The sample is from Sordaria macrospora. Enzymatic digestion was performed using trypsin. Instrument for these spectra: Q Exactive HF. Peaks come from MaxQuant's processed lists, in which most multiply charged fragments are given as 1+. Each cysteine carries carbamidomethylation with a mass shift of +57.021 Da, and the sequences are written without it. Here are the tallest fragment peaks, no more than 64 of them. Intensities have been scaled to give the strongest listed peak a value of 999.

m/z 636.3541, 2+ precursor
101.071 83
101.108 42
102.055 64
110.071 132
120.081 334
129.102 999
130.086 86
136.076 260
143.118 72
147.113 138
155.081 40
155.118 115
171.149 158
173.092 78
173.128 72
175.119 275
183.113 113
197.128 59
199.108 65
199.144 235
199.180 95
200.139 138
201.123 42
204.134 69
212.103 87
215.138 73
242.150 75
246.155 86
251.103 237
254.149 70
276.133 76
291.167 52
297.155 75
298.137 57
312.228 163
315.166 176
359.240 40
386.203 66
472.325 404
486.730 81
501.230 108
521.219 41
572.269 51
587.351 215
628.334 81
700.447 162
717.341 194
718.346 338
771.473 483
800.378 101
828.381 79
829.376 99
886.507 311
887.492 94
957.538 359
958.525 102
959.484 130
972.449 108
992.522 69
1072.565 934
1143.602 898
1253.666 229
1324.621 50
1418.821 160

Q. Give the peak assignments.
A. y1 at 175.119; y2 at 246.155; y3 at 359.240; y4 at 472.325; y5 at 587.351; y7 at 771.473; y8 at 886.507; y9 at 957.538; y10 at 1072.565; y11 at 1143.602; b2 at 200.139; b3 at 315.166; b4 at 386.203; b5 at 501.230; b6 at 572.269; b8 at 800.378; b2-17 at 183.113; b3-18 at 297.155; b3-17 at 298.137; a1 at 101.108

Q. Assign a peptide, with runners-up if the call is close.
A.
1) KADADAIDLIAR (99%)

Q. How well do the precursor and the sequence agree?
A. We calculate m/z 636.3513, so the error is +4.3 ppm.

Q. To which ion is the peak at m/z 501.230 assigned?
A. The signal at m/z 501.230 is annotated b5: the first 5 residues (KADAD), charge 1+.